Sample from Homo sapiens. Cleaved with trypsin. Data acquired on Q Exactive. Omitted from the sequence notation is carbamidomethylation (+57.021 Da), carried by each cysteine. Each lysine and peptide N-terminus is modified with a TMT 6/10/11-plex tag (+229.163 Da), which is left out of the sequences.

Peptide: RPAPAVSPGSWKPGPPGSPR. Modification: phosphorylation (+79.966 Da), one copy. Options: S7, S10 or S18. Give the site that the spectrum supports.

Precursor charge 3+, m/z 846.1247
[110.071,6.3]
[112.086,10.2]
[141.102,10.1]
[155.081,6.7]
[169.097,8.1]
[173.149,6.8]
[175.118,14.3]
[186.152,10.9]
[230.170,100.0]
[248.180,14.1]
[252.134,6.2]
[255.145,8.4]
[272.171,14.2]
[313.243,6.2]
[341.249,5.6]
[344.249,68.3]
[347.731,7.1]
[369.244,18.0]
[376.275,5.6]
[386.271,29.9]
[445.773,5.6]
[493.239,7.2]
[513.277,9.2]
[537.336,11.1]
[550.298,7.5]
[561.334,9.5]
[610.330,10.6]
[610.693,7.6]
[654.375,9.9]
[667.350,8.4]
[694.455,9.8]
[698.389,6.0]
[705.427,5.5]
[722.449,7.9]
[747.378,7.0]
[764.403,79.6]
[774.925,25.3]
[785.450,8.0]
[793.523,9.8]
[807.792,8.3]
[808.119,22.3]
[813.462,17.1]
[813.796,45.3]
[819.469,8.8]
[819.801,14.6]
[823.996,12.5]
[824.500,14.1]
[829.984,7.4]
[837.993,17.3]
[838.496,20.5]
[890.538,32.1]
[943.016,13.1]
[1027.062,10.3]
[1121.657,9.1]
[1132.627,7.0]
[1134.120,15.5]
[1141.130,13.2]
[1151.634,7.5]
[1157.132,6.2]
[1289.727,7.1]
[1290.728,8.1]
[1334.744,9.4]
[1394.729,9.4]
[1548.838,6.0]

Supporting ion data: y13^2 at 774.925 and y13 at 1548.838. Fit: S7, not S10. Take y6 at 610.330, y8 at 764.403 and y13^2 at 774.925: this evidence fits S7 and not S18. Modification site S7, peptide RPAPAVS[Phospho]PGSWKPGPPGSPR.

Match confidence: 0.99
Fragment ions: 112.086 [imm. R-NH3] | 141.102 [internal PA-CO] | 155.081 [internal PG] | 169.097 [internal PA] | 175.118 [y1] | 230.170 [tag ion] | 252.134 [internal PGP] | 255.145 [y2-NH3] | 272.171 [y2] | 386.271 [b1] | 445.773 [b7-H3PO4^2] | 493.239 [internal PGPPGS] | 513.277 [y5] | 537.336 [b3-NH3] | 561.334 [y9^2] | 610.330 [y6] | 654.375 [y10^2] | 667.350 [y7] | 694.455 [a5] | 705.427 [b5-NH3] | 722.449 [b5] | 747.378 [y8-NH3] | 764.403 [y8] | 774.925 [y13^2] | 785.450 [internal PGSWK] | 813.462 [precursor-H3PO4^3] | 813.796 [precursor-H3PO4^3 isotope] | 837.993 [b12-H3PO4^2] | 838.496 [b12-H3PO4^2 isotope] | 890.538 [b7-H3PO4] | 943.016 [y17-H3PO4^2] | 1027.062 [y19-H3PO4^2] | 1121.657 [y9] | 1132.627 [b19-H3PO4^2] | 1289.727 [y10-H2O] | 1290.728 [y10-H2O isotope] | 1548.838 [y13]